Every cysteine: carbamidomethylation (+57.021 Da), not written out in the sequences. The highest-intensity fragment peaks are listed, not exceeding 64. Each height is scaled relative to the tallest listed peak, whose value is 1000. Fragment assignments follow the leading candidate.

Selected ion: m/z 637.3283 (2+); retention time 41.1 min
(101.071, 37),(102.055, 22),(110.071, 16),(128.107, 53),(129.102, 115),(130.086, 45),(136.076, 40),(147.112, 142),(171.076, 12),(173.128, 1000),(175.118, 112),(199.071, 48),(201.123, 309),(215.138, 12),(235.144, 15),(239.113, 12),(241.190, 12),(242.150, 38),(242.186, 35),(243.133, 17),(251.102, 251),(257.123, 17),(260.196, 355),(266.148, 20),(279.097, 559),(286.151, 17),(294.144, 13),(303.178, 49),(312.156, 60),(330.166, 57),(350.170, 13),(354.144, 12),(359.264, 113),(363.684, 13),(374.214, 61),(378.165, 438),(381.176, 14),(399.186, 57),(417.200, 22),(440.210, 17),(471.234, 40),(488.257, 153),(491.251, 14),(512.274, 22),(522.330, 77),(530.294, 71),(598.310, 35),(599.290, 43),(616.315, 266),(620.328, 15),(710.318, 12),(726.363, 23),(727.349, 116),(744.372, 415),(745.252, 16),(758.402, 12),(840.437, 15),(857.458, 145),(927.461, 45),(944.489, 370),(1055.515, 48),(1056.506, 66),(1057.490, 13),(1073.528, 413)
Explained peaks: 175.12 y1 +R; 303.18 y2 +Q; 374.21 y3 +A; 488.26 y4 +N; 616.32 y5 +Q; 744.37 y6 +Q; 857.46 y7 +L; 944.49 y8 +S; 1073.53 y9 +E; 201.12 b2 +SI; 330.17 b3 +E; 417.20 b4 +S; 286.15 y2-NH3; 471.23 y4-NH3; 599.29 y5-NH3; 727.35 y6-NH3; 840.44 y7-NH3; 927.46 y8-NH3; 1055.52 y9-H2O; 1056.51 y9-NH3; 312.16 b3-H2O; 399.19 b4-H2O; 512.27 b5-H2O; 173.13 a2; 215.14 int IE-CO; 242.15 int LQ; 243.13 int IE; 257.12 int QQ; 101.07 imm(Q); 102.06 imm(E)
Peptide call: SIESLQQNAQR, firm
Molecular formula: C51H88N18O20; Error: -0.1 ppm; Intensity explained: 60%; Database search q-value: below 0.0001; Residues the ladder does not order: S1-I2

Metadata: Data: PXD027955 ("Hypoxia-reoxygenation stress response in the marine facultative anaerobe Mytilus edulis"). In terms of species, the sample is from Mytilus edulis. Conditions of this sample: material: digestive gland mitochondria; extract: phosphoprotein enrichment; treatment: normoxic control. Protein cleavage by trypsin. Tandem mass spectra were obtained on Q Exactive.